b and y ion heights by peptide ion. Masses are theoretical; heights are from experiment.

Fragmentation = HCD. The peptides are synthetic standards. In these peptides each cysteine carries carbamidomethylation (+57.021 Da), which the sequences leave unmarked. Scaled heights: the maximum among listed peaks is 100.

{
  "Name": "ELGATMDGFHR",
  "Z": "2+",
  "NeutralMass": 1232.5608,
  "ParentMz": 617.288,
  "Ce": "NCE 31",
  "x": [1104.526,1059.456,991.441,934.420,863.383,762.335,631.295,552.766,516.268,496.224,467.714,459.246,432.195,381.671,371.193,312.178,300.155,243.134,175.119],
  "height": [2,2,100,18,89,64,62,6,66,22,7,5,20,4,4,13,17,14,26],
  "label": ["y10","b10","y9","y8","y7","y6","y5","y10²⁺","y4","y9²⁺","y8²⁺","y3","y7²⁺","y6²⁺","b4","y2","b3","b2","y1"]
}

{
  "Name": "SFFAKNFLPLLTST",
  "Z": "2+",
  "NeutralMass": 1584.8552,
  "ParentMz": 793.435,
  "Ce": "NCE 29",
  "x": [1379.772,1351.762,1278.724,1204.694,1165.641,1133.656,1052.556,1005.562,955.504,842.420,744.450,695.351,690.390,676.385,639.866,631.366,583.324,581.308,534.313,526.782,478.255,453.213,421.713,421.229,382.176,308.145,235.108,207.098,120.066],
  "height": [6,3,22,3,49,3,5,1,100,26,8,11,15,4,6,91,19,8,3,79,25,19,5,14,35,31,42,37,10],
  "label": ["b12","y12","b11","y11","b10","y10","b9","y9","b8","b7","y7","b6","b12²⁺","y12²⁺","b11²⁺","y6","b10²⁺","b5","y5","b9²⁺","b8²⁺","b4","b7²⁺","y4","b3","y3","b2","y2","y1"]
}

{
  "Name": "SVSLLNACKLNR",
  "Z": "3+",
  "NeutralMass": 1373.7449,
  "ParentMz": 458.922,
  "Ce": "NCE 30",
  "x": [988.536,875.452,761.409,690.372,614.351,594.830,551.313,530.341,494.771,438.229,402.246,381.208,345.689,289.162,274.140,187.108,175.119],
  "height": [19,38,21,18,19,100,13,7,45,23,11,5,3,5,2,25,8],
  "label": ["y8","y7","y6","y5","b6","y10²⁺","y9²⁺","y4","y8²⁺","y7²⁺","y3","y6²⁺","y5²⁺","y2","b3","b2","y1"]
}

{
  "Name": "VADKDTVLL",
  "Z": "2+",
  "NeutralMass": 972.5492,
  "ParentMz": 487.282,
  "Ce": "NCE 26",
  "x": [874.488,842.462,803.451,729.378,630.309,529.262,421.735,414.235,365.193,286.140,245.186,171.113,132.102],
  "height": [14,51,19,100,12,5,8,3,6,1,36,11,39],
  "label": ["y8","b8","y7","b7","b6","b5","b8²⁺","b4","b7²⁺","b3","y2","b2","y1"]
}

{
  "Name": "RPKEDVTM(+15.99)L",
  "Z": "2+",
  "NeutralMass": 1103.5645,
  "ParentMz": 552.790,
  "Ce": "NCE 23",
  "x": [973.477,851.418,826.442,725.394,626.326,487.242,479.253,413.725,382.256,380.185,279.137,254.161],
  "height": [4,14,44,36,14,100,8,7,4,28,38,14],
  "label": ["b8","y7","b7","b6","b5","b8²⁺","y4","b7²⁺","b3","y3","y2","b2"]
}

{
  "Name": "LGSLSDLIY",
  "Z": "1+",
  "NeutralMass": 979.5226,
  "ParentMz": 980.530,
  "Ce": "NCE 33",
  "x": [799.456,686.372,573.288,458.261,371.229,295.165,258.145,171.113],
  "height": [11,51,84,36,52,16,100,22],
  "label": ["b8","b7","b6","b5","b4","y2","b3","b2"]
}

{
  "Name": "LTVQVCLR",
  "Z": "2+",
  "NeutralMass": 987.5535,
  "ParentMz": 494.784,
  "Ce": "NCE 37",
  "x": [875.477,774.429,675.361,547.302,448.234,338.184,288.203,215.139,175.119],
  "height": [36,83,100,67,29,1,10,30,32],
  "label": ["y7","y6","y5","y4","y3","y5²⁺","y2","b2","y1"]
}

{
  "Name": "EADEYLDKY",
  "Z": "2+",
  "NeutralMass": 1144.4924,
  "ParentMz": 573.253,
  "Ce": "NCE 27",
  "x": [1016.457,964.426,945.420,836.331,830.393,721.304,701.350,608.220,538.287,473.214,445.157,425.203,351.179,316.114,310.176,201.087,182.081],
  "height": [11,2,67,4,24,4,100,6,91,2,7,83,2,7,43,16,40],
  "label": ["y8","b8","y7","b7","y6","b6","y5","b5","y4","y7²⁺","b4","y3","y5²⁺","b3","y2","b2","y1"]
}

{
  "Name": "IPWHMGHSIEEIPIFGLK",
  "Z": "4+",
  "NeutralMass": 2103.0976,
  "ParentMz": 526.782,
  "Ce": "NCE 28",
  "x": [1317.604,1059.519,946.435,859.403,715.848,674.424,665.323,664.345,659.306,594.785,577.371,534.282,530.263,473.721,464.287,439.873,430.205,397.223,396.859,337.715,317.218,260.197,211.144,147.113],
  "height": [2,1,2,2,12,70,2,2,100,26,12,2,5,7,29,4,1,2,1,50,6,2,8,4],
  "label": ["b11","b9","b8","b7","b12²⁺","y6","b5","y17³⁺","b11²⁺","b10²⁺","y5","b4","b9²⁺","b8²⁺","y4","b11³⁺","b7²⁺","b3","b10³⁺","y6²⁺","y3","y2","b2","y1"]
}

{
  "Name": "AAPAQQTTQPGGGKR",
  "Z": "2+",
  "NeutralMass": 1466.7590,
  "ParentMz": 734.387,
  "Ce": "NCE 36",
  "x": [1325.692,1228.639,1157.602,1029.544,901.485,800.437,699.390,663.350,614.823,571.331,474.278,417.257,360.235,240.134,175.119,143.081],
  "height": [8,20,20,52,64,38,17,31,7,100,8,7,5,9,19,4],
  "label": ["y13","y12","y11","y10","y9","y8","y7","y13²⁺","y12²⁺","y6","y5","y4","y3","b3","y1","b2"]
}

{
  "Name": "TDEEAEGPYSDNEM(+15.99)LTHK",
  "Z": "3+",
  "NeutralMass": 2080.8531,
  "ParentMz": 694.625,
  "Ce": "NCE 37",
  "x": [1407.621,1350.599,1253.547,1090.483,1003.451,888.424,804.354,774.381,768.835,732.268,704.314,675.803,645.339,627.277,546.204,545.745,498.303,475.167,444.716,385.219,346.124,284.172,217.082,147.113],
  "height": [4,4,9,29,13,12,2,6,1,3,12,14,12,5,3,4,13,9,1,29,28,35,100,10],
  "label": ["y12","y11","y10","y9","y8","y7","y14²⁺","y6","y13²⁺","b7","y12²⁺","y11²⁺","y5","y10²⁺","b5","y9²⁺","y4","b4","y7²⁺","y3","b3","y2","b2","y1"]
}

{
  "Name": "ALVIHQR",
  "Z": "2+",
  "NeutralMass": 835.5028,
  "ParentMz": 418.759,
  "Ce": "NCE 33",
  "x": [652.389,553.320,440.236,383.240,326.698,303.178,284.197,277.164,185.128,175.119],
  "height": [92,100,74,5,8,23,13,16,56,65],
  "label": ["y5","y4","y3","y6²⁺","y5²⁺","y2","b3","y4²⁺","b2","y1"]
}